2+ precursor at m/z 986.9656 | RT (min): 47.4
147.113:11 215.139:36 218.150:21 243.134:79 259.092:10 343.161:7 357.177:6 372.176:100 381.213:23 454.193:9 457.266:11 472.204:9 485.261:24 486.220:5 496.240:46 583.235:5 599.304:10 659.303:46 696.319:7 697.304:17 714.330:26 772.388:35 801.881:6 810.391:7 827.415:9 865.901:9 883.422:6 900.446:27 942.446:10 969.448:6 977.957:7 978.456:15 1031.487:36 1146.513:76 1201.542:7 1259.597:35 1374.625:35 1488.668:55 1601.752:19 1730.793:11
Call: IEELNDLDMQLYDYAK
Reliability: confident
PTMs: none
Theoretical neutral mass: 1971.9136 Da
Precursor error: +1.6 ppm
Share of listed intensity explained: 97%
Neutral mass: 1971.917 Da
Peak identities:
147.113 11 y1
215.139 36 a2
218.150 21 y2
243.134 79 b2
259.092 10 internal EE
343.161 7 internal LND
357.177 6 internal ELN
372.176 100 b3
381.213 23 y3
454.193 9 none
457.266 11 a4
472.204 9 internal ELND
485.261 24 b4
486.220 5 internal EELN
496.240 46 y4
583.235 5 none
599.304 10 b5
659.303 46 y5
696.319 7 b6-H2O
697.304 17 b6-NH3
714.330 26 b6
772.388 35 y6
801.881 6 none
810.391 7 b7-NH3
827.415 9 b7
865.901 9 y14²⁺
883.422 6 y7-NH3
900.446 27 y7
942.446 10 b8
969.448 6 none
977.957 7 precursor-H2O²⁺
978.456 15 precursor-NH3²⁺
1031.487 36 y8
1146.513 76 y9
1201.542 7 b10
1259.597 35 y10
1374.625 35 y11
1488.668 55 y12
1601.752 19 y13
1730.793 11 y14

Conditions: Fragmentation mode: HCD. The peptides are synthetic standards.